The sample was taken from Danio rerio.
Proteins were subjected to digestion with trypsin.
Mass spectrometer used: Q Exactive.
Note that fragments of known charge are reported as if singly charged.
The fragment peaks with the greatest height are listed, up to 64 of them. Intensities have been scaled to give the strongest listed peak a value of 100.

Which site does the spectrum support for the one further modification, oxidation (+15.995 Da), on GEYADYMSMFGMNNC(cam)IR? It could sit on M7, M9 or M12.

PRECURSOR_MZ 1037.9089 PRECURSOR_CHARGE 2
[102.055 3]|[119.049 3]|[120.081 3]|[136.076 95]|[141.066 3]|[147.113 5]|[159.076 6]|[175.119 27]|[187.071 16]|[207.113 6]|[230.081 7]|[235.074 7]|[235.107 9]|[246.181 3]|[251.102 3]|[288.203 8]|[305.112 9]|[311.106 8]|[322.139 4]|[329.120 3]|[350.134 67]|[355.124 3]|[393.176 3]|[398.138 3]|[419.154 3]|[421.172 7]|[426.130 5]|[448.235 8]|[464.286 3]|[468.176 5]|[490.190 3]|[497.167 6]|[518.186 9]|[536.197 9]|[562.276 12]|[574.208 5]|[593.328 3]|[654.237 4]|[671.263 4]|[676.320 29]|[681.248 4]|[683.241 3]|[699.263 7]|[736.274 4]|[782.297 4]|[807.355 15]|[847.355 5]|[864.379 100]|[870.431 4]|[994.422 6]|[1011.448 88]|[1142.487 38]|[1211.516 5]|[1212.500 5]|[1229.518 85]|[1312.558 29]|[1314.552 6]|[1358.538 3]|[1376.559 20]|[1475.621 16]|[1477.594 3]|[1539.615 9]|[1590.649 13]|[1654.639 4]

Evidence: y9 at 1142.487 and y10 at 1229.518. Fits M7. Does not fit M9. ion(s): y7 at 864.379, y8 at 1011.448 and y10 at 1229.518 | fits: M7 | does not fit: M12. It sits on M7: GEYADYM(ox)SMFGMNNC(cam)IR.

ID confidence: 0.99
Interpreted peaks: 102.055 imm(E), 120.081 imm(F), 136.076 imm(Y), 159.076 a2, 175.119 y1, 187.071 b2, 207.113 int YA-CO, 235.074 int M(ox)S, 235.107 int YA, 288.203 y2, 311.106 int YM(ox), 322.139 a3, 350.134 b3, 393.176 a4, 398.138 int YM(ox)S, 421.172 b4, 426.130 int DYM(ox), 448.235 y3, 497.167 int ADYM(ox), 518.186 b5-H2O, 536.197 b5, 562.276 y4, 671.263 a6, 676.320 y5, 681.248 b6-H2O, 699.263 b6, 782.297 b7-CH4SO, 807.355 y6, 847.355 y7-NH3, 864.379 y7, 994.422 y8-NH3, 1011.448 y8, 1142.487 y9, 1211.516 y10-H2O, 1212.500 y10-NH3, 1229.518 y10, 1312.558 y11-CH4SO, 1358.538 y11-H2O, 1376.559 y11, 1475.621 y12-CH4SO, 1539.615 y12, 1590.649 y13-CH4SO, 1654.639 y13